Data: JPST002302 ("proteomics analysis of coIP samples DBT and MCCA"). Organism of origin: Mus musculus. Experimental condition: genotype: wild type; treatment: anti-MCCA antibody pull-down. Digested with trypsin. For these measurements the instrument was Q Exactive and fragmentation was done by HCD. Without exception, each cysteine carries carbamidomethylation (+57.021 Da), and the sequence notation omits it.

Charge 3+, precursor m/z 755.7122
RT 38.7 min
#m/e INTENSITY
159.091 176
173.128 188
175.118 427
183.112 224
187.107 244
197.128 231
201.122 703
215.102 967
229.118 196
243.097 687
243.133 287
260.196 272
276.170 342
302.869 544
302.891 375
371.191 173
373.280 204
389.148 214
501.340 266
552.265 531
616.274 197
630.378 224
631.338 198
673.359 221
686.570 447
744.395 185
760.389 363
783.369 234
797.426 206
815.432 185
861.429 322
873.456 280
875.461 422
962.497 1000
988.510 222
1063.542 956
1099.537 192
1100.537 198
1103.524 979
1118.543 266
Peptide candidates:
1. [Delta:H(2)C(2)]-SEFKLELDDVTSNMEQIIK - 0.75
Neutral mass: 2264.115 Da
Peaks accounted for:
ion	m/z
y2	260.196
y3	373.280
y4	501.340
y5	630.378
y7	875.461
y8	962.497
y9	1063.542
b2	243.097
b5	631.338
b6	760.389
b7	873.456
b8	988.510
b9	1103.524
b9^2	552.265
y6-NH3	744.395
a2	215.102
int VT-CO	173.128
int VT-H2O	183.112
int VT	201.122
int LD	229.118
int LE	243.133
int FK	276.170
int EQI	371.191
int MEQ	389.148